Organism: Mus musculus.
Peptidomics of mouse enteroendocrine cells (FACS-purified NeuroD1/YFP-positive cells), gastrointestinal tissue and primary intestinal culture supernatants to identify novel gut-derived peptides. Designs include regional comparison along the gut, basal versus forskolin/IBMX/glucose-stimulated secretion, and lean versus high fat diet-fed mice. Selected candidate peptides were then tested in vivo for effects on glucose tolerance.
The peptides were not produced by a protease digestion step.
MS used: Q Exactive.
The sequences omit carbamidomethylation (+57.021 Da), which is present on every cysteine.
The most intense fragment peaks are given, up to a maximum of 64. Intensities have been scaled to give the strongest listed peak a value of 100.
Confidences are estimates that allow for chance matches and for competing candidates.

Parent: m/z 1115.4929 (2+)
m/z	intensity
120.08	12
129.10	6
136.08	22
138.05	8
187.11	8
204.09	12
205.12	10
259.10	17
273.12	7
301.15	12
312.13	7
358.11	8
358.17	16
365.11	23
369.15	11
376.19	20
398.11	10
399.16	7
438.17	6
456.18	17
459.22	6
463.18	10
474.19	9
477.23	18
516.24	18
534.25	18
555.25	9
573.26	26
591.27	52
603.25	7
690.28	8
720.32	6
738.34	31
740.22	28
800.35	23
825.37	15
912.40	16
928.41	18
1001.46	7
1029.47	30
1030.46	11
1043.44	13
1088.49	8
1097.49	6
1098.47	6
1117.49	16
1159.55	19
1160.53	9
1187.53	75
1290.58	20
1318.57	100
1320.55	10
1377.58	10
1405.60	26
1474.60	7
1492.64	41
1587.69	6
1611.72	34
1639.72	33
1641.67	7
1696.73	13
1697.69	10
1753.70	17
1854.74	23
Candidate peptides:
1. (ac)-TSYSYRQTSAMSSFGGTGGGSV, 99%
Elemental formula: C93H140N26O36S
Precursor mass error: +3.1 ppm
Bonds covered: 12 of 21
Protein match: Keratin, type I cytoskeletal 19 (Krt19, P19001)
Location: 2-23
Species: Mus musculus
Observed mass: 2228.971 Da
Marked peaks: 205.12 (y2) | 376.19 (y5) | 477.23 (y6) | 534.25 (y7) | 591.27 (y8) | 738.34 (y9) | 825.37 (y10) | 912.40 (y11) | 1043.44 (y12) | 800.35 (b6) | 928.41 (b7) | 1029.47 (b8) | 1187.53 (b10) | 1318.57 (b11) | 1405.60 (b12) | 1492.64 (b13) | 1639.72 (b14) | 1696.73 (b15) | 187.11 (y2-H2O) | 301.15 (y4-H2O) | 358.17 (y5-H2O) | 459.22 (y6-H2O) | 516.24 (y7-H2O) | 573.26 (y8-H2O) | 720.32 (y9-H2O) | 463.18 (b4-H2O) | 1098.47 (b9-H2O) | 1290.58 (a11) | 1611.72 (a14) | 259.10 (internal-GGGS) | 273.12 (internal-GGTG) | 120.08 (immonium F) | 136.08 (immonium Y)